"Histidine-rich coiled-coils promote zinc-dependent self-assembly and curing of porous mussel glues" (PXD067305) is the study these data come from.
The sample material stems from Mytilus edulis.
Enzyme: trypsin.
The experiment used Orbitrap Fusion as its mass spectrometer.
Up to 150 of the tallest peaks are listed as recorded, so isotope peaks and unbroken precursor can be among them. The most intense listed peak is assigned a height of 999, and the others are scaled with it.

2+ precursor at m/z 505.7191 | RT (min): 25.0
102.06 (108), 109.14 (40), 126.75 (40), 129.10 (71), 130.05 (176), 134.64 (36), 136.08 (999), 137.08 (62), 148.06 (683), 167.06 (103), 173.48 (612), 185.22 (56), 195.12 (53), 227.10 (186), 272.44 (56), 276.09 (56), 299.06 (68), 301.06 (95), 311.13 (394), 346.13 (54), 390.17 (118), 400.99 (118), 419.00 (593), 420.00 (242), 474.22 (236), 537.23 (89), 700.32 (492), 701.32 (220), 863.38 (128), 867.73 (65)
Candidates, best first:
#1 KTDEPEYE: highly likely
PTMs: none | Calculated mass: 1009.4240 Da | Precursor mass error: -0.4 ppm | Cleavages seen: 3 of 7 | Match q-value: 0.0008 | From protein: Transgelin (MEDL_50287, A0A8S3UAI8) | Residues: 424-431 | Protein's organism: Mytilus edulis | Order not shown by the fragments: K1-E4, P5-E6
Marked peaks: 102.06: imm E; 130.05: y1-H2O; 136.08: imm Y; 137.08: imm Y+i; 148.06: y1; 227.10: internal-EP; 311.13: y2; 346.13: internal-TDE; 390.17: internal-PEY; 474.22: b4; 537.23: y4; 700.32: b6; 701.32: b6+i; 863.38: b7